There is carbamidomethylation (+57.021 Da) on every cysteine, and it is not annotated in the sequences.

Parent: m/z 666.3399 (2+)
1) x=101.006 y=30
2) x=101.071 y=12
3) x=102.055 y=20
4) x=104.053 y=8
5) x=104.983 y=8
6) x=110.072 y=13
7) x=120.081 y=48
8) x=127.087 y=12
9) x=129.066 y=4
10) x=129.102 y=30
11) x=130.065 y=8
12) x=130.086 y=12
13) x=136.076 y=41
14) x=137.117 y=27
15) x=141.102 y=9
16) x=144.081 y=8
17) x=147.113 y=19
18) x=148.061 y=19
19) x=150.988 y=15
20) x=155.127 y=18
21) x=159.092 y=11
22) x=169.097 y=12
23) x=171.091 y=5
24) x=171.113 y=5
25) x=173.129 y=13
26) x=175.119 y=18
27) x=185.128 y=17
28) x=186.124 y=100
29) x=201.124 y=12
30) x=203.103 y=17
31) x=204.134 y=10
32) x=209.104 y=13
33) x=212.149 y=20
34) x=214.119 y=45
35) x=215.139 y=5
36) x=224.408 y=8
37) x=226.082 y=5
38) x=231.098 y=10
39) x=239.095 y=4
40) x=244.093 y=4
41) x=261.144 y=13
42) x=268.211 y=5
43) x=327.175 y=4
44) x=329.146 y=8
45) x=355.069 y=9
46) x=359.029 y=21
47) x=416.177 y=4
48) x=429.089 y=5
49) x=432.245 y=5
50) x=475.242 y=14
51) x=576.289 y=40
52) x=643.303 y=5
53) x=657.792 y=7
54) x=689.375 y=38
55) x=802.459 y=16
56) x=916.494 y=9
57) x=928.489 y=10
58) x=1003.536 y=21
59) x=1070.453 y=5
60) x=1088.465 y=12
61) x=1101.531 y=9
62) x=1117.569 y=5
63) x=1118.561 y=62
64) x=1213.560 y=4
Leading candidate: NVN(+0.98)SNLITWNR, 0.99
Modified residues: deamidation on N3 | Formula: C57H90N18O19 | Calculated mass: 1330.6630 Da | Explained intensity: 39% | From protein: Pachytene checkpoint protein 2 homolog (TRIP13, Q15645) | Protein positions: 163-173 | Precursor neutral mass: 1330.665 Da | Residues the ladder does not order: N1-V2, W9-N10
Fragment assignments: {"y1": 175.119, "y3": 475.242, "y4": 576.289, "y5": 689.375, "y6": 802.459, "y7": 916.494, "y8": 1003.536, "y9": 1118.561, "b2": 214.119, "b3": 329.146, "b4": 416.177, "b6": 643.303, "y9-NH3": 1101.531, "a2": 186.124, "imm W": 159.092}

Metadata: The sample under study is from Homo sapiens. Sample details: material: cells; strain: 143B.TK- and its rho0 derivative (mixed); method: SILAC labelling, Q Exactive; silac mix: rho0 cells versus parental 143B.TK- cells. The proteins had been digested by trypsin. Note that fragmentation was by HCD.